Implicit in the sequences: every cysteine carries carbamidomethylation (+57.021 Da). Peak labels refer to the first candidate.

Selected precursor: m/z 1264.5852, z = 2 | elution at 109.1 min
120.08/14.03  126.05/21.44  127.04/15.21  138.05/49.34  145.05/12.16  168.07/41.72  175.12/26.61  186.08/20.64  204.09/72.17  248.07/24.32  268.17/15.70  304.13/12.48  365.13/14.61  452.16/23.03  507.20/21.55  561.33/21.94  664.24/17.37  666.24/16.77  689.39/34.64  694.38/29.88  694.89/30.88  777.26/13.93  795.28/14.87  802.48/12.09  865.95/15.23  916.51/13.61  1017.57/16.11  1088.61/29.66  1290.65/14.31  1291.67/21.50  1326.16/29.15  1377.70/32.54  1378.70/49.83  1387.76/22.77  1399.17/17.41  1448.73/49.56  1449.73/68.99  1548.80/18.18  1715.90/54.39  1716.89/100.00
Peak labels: y1 +R at 175.12, y5 at 561.33, y6 +Q at 689.39, y7 +I at 802.48, y8 +N at 916.51, y9 +T at 1017.57, y10 +A at 1088.61, y12 +SD at 1290.65, y13 +S at 1377.70, y14 +A at 1448.73, y17 +PAV at 1715.90, b2 +SC at 248.07, b4 +FG at 452.16, b6-H2O at 666.24, b7-H2O at 795.28, PAV internal at 268.17, CFG internal at 365.13, imm F at 120.08, y13 iso1 at 1378.70, y14 iso1 at 1449.73, y17 iso1 at 1716.89
Suggested sequence: SCFGMTEPAVASSDATNIQSSIVR
Probability correct: 0.99
Close rivals: nothing close
Elemental formula: C104H170N30O39S2; Theoretical neutral mass: 2527.1683 Da; Mass error: -4.9 ppm; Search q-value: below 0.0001; Source protein: Acyl-CoA dehydrogenase (DPMN_187919, A0A9D4DPW6); Residues: 145-168; Order taken from the database: S1-C2, F3-G4, M5-E7, P8-V10, S13-D14, S20-V23

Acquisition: Organism: Dreissena rostriformis bugensis. Cleaved with trypsin. The spectra were recorded on Q Exactive HF-X.